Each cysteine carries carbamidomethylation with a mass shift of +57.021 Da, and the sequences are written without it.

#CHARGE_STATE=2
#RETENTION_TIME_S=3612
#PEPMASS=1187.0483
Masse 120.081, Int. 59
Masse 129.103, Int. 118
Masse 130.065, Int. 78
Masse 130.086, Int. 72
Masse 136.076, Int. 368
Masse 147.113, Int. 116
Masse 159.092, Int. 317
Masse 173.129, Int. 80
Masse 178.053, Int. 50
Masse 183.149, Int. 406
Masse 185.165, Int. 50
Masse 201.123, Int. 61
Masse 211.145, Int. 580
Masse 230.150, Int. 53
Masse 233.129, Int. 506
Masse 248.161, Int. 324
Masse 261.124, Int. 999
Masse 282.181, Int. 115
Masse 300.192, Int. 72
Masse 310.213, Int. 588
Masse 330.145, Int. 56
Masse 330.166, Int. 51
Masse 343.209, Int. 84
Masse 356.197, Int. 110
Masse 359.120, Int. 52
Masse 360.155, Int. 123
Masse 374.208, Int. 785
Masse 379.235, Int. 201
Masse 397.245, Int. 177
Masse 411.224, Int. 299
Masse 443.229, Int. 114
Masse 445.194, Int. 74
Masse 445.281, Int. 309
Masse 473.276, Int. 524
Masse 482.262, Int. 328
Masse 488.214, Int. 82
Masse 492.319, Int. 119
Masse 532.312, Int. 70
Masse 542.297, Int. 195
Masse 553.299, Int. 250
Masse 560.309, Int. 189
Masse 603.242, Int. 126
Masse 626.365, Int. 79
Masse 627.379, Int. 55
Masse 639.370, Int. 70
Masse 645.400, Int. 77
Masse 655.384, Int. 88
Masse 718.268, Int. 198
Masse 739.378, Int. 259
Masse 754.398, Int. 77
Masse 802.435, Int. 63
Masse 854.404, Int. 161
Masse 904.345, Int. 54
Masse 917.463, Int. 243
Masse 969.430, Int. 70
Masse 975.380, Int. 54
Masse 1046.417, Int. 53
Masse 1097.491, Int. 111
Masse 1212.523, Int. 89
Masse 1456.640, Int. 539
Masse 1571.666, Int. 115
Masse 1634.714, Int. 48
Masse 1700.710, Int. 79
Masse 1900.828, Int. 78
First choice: YPIVSIEDPFDQDDWAAYTK [99%]
Formula: C110H153N23O36
Mass error: -1.2 ppm
Backbone bonds with an ion: 17 of 19
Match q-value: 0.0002
Measured neutral mass: 2372.082 Da
Stretches of unproven order: Y1-P2, P9-F10
Assignments: {"261.12": "b2", "374.21": "b3", "310.21": "int. PIV", "211.15": "int. PI", "1456.64": "y12", "473.28": "b4", "233.13": "a2", "183.15": "int. PI-CO", "136.08": "Imm-Y", "482.26": "y4", "248.16": "y2", "159.09": "Imm-W", "445.28": "a4", "411.22": "y3", "739.38": "y6", "553.30": "y5", "917.46": "b8", "718.27": "int. PFDQDD", "542.30": "b5-H2O", "560.31": "b5", "397.25": "int. PIVS", "854.40": "y7", "603.24": "int. PFDQD", "360.16": "int. DPF", "129.10": "y1-H2O", "147.11": "y1", "282.18": "int. IVS-H2O", "1571.67": "y13", "1097.49": "y9", "356.20": "b3-H2O", "1212.52": "y10", "655.38": "b6-H2O", "488.21": "int. PFDQ", "173.13": "int. SI-CO", "1700.71": "y14", "1900.83": "y16", "445.19": "int. SIED", "300.19": "int. IVS", "130.09": "y1-NH3", "532.31": "a5", "969.43": "y8", "639.37": "int. PIVSIE", "802.44": "b7", "201.12": "int. SI", "120.08": "Imm-F", "230.15": "y2-H2O", "359.12": "int. DQD", "330.17": "int. SIE", "1634.71": "b14"}

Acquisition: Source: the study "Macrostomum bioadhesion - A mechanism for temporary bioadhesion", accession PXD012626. Taxon: Macrostomum lignano. Experimental condition: strain: DV1; material: tail tissue; extract: deglycosylated. Protein cleavage by trypsin. For these measurements the instrument was Q Exactive and fragmentation was done by HCD.